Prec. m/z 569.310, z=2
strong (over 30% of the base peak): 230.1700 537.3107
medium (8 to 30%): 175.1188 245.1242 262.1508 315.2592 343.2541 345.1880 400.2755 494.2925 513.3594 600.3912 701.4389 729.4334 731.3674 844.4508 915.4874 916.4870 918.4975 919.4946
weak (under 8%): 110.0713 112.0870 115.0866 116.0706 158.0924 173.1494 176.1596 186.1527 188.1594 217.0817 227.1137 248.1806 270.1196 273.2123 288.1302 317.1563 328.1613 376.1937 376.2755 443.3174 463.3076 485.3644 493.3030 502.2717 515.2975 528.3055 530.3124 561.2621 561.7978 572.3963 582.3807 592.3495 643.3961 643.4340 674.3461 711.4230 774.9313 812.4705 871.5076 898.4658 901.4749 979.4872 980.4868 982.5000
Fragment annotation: 175.1188 y1 +R; 262.1508 y2 +S; 343.2541 b1 +[TMT6plex]-L; 400.2755 b2 +G; 513.3594 b3 +L; 600.3912 b4 +S; 729.4334 b5 +E; 158.0924 y1-NH3; 245.1242 y2-NH3; 345.1880 y3-CH4SO; 561.2621 y5-CH4SO; 674.3461 y6-CH4SO; 731.3674 y7-CH4SO; 582.3807 b4-H2O; 711.4230 b5-H2O; 812.4705 b6-CH4SO; 315.2592 a1; 485.3644 a3; 572.3963 a4; 701.4389 a5; 537.3107 prec-CH4SO++; 112.0870 imm(R-NH3); 230.1700 cleaved tag
Possible peptides:
1) [TMT6plex]-LGLSEM[Oxidation]SR (0.99)
Formula: C44[13C]4H85N12[15N]O16S
Share of listed intensity explained: 64%
Neutral mass: 1136.605 Da

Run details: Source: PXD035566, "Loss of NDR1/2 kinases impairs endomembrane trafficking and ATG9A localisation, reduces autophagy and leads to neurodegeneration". The sample is from Mus musculus. Sample details: strain: C57BL/6J background; material: hippocampus; time: postnatal day 20; extract: total proteome (phospho-enrichment flow-through), high-pH reversed-phase fraction; tmt mix: 5 control and 5 Ndr1/2 double knockout hippocampi; fraction: high-pH fraction 4. Proteolysis: trypsin. The fragmentation method was HCD, and the measurements were made on Orbitrap Eclipse.